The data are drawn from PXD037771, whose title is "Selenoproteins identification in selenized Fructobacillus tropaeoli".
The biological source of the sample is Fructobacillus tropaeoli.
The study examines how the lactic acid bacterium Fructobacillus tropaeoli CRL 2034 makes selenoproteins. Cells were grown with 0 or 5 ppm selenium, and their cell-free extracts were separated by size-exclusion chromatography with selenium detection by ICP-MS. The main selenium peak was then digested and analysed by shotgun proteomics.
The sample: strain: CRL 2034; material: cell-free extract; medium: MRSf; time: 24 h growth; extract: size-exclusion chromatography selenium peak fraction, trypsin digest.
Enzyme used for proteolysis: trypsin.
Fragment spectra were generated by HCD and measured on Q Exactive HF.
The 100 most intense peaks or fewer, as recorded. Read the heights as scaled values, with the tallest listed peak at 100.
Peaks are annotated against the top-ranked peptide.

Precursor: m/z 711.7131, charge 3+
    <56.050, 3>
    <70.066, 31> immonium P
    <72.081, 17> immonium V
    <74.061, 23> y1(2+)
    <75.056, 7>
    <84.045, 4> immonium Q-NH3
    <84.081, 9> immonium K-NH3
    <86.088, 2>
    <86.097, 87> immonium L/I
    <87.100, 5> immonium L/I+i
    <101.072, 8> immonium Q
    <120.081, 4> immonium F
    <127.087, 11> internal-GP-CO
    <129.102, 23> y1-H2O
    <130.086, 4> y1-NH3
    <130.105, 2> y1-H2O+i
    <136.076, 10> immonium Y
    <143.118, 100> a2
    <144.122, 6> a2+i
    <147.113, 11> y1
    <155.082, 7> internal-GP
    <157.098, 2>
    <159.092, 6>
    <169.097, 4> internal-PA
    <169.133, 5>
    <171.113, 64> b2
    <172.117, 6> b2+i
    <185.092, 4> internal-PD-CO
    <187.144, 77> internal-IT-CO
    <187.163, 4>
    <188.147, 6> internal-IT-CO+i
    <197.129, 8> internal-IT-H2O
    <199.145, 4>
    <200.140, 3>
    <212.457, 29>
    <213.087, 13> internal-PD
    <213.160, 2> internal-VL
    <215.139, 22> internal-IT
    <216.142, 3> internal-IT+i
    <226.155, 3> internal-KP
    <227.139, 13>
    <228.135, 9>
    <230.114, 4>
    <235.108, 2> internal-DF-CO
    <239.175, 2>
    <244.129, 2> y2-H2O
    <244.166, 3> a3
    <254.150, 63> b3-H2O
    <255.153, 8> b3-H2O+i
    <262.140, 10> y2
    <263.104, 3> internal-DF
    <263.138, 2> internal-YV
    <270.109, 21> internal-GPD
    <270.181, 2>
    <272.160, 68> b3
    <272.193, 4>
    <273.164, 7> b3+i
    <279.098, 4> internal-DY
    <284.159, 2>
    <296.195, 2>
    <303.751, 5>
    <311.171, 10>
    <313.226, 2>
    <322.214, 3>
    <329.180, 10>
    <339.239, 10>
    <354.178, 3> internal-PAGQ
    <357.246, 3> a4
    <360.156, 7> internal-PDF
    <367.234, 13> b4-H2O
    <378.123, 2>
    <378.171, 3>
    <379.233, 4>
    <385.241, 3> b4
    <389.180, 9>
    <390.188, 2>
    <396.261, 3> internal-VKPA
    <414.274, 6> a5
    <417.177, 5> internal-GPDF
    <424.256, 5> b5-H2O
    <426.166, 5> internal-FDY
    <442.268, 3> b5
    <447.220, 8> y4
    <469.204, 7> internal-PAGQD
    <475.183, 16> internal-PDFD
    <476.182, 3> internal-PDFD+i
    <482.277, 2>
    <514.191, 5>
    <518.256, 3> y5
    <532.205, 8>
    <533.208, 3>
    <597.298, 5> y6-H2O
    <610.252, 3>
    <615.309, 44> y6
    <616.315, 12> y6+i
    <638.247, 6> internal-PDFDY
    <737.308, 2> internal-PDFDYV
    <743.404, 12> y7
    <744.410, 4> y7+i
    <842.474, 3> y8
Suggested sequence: GITLGPDFDYVLVKPAGQDK, 99%
Mods: none
Theoretical neutral mass: 2132.1154 Da
Precursor mass error: +1.0 ppm
Explained intensity: 83%
Bond coverage: 11 of 19
Protein's organism: Fructobacillus tropaeoli
Measured neutral mass: 2132.117 Da
Order taken from the database: G1-I2, P6-L12, G17-Q18